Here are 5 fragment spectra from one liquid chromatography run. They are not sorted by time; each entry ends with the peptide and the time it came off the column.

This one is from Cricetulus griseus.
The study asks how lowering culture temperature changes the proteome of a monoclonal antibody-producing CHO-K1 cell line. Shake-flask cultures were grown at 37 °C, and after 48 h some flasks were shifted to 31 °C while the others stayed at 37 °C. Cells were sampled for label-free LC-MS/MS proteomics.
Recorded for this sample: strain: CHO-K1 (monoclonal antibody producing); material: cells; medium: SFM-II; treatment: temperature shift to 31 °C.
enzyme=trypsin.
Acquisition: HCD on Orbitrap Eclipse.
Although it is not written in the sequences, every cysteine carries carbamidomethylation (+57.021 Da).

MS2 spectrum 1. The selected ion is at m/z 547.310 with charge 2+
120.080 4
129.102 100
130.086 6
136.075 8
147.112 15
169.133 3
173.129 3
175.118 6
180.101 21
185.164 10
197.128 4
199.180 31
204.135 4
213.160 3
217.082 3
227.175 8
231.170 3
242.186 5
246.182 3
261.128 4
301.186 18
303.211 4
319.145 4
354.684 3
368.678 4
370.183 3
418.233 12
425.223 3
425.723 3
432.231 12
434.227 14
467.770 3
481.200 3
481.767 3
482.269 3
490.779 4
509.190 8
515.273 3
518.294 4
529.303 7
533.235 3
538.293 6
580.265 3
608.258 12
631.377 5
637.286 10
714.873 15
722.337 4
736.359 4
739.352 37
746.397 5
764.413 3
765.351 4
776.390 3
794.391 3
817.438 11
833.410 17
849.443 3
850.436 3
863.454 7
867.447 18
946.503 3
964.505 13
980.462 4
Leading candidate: IIKPCNHVL
Estimated confidence: very strong
Fragment ions:
199.180	a2
213.160	y2-18
227.175	b2
231.170	y2
370.183	y6^2
432.231	b7^2
434.227	y7^2
481.767	b8^2
482.269	y4
509.190	internal PCNH
608.258	internal PCNHV
722.337	y6-17
739.352	y6
863.454	b7
867.447	y7
tR = 40.1 min

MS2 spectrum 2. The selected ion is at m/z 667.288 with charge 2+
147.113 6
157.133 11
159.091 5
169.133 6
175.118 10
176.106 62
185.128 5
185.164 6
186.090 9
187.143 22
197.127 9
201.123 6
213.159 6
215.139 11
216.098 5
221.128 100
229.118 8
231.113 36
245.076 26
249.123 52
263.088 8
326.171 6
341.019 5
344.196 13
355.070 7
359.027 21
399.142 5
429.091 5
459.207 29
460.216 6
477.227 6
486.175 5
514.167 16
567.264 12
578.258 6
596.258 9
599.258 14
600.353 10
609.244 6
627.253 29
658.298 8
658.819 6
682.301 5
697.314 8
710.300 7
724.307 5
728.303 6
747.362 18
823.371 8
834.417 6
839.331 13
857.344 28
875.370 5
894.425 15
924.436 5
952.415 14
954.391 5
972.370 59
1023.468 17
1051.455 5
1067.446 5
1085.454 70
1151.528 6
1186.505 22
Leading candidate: FTLDCTHPVED
Estimated confidence: very strong
Fragment ions:
169.133	internal PV-28
187.143	internal TL-28
197.127	internal PV
201.123	internal LD-28
215.139	internal TL
221.128	a2
229.118	internal LD
231.113	b2-18
245.076	y2-18
249.123	b2
263.088	y2
326.171	internal PVE
344.196	b3-18
399.142	internal CTH
459.207	y4
514.167	internal DCTH
578.258	y5-18
697.314	y6
839.331	y7-18
857.344	y7
875.370	b7
972.370	y8
1067.446	y9-18
1085.454	y9
1186.505	y10
tR = 66.3 min

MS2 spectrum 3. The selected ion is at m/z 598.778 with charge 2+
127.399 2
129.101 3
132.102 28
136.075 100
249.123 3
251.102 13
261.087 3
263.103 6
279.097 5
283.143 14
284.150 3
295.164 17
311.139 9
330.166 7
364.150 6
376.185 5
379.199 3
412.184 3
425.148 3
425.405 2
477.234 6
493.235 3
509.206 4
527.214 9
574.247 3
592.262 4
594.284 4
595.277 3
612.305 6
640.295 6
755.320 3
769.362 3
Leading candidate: YFTDLFDYL
Estimated confidence: very strong
Fragment ions:
132.102	y1
136.075	immonium Y
249.123	internal FT
251.102	internal DY-28
263.103	internal FD
279.097	internal DY
283.143	a2
295.164	y2
311.139	b2
330.166	internal TDL
364.150	internal FTD
376.185	internal DLF
412.184	b3
477.234	internal FTDL
509.206	b4-18
527.214	b4
612.305	a5
640.295	b5
769.362	b6-18
tR = 143.0 min

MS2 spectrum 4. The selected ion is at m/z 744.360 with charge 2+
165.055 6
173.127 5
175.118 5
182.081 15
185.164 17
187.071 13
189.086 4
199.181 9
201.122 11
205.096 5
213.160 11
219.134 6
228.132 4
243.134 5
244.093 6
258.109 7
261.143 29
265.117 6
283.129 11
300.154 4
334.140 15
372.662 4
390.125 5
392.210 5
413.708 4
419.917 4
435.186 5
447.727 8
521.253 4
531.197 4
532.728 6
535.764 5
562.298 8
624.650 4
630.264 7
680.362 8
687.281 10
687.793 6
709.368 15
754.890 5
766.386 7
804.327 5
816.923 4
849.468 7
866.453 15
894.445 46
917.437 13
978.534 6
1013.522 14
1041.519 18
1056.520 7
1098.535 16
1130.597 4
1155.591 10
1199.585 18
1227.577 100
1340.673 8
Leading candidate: IREYFGQFGEIE
Estimated confidence: very strong
Fragment ions:
187.071	internal GE
205.096	internal FG
243.134	y2-18
261.143	y2
300.154	internal GEI
334.140	internal FGE
447.727	b7^2
521.253	b8^2
562.298	b4
709.368	b5
766.386	b6
866.453	a7
894.445	b7
1013.522	a8
1041.519	b8
1098.535	b9
1199.585	a10
1227.577	b10
1340.673	b11
tR = 90.8 min

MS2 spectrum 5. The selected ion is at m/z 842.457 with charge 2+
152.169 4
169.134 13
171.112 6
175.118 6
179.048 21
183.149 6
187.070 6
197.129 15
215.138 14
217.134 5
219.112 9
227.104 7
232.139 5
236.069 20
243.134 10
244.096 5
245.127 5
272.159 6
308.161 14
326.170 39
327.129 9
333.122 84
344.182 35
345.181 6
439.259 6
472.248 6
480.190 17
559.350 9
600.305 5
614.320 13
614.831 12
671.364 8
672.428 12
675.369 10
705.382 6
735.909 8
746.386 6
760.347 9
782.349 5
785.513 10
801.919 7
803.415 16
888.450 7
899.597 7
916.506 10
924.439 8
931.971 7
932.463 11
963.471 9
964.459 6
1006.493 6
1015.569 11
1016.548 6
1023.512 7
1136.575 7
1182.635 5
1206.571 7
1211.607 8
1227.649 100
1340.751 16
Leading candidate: ELTIPNDLIGCIIGR
Estimated confidence: very strong
Fragment ions:
175.118	y1
215.138	a2
232.139	y2
243.134	b2
326.170	b3-18
327.129	internal PND
344.182	b3
439.259	b4-18
614.320	y11^2
675.369	y6
1016.548	y9
1227.649	y11
1340.751	y12
tR = 127.3 min